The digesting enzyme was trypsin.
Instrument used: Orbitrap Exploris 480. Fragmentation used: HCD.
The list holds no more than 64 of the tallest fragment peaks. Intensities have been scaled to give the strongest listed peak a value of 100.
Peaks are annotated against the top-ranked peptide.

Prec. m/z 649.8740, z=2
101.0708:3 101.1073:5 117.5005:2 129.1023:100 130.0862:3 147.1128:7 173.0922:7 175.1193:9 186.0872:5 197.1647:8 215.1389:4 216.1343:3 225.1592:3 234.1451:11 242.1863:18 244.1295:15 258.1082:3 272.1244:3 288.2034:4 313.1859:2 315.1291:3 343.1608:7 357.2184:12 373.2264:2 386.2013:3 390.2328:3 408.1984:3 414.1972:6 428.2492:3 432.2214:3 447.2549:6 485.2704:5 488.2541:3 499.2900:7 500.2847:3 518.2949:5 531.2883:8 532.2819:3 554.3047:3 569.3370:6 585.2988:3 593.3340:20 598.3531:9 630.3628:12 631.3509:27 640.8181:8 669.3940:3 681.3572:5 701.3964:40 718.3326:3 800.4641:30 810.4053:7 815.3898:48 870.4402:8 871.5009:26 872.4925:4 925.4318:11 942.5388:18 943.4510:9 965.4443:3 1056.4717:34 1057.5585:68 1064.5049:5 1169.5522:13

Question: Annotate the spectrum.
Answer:
175.1193 → y1 +R
432.2214 → y3 +QE
531.2883 → y4 +V
630.3628 → y5 +V
701.3964 → y6 +A
800.4641 → y7 +V
871.5009 → y8 +A
942.5388 → y9 +A
1057.5585 → y10 +D
593.3340 → y11^2 +K
242.1863 → b2 +LK
357.2184 → b3 +D
428.2492 → b4 +A
499.2900 → b5 +A
598.3531 → b6 +V
669.3940 → b7 +A
225.1592 → b2-NH3
554.3047 → b11-NH3^2
216.1343 → internal KD-CO
244.1295 → internal KD
258.1082 → internal QE
313.1859 → internal AAVA
386.2013 → internal KDAA
101.0708 → Q immonium
101.1073 → K immonium

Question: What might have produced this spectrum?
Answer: LKDAAVAVVQER [99%]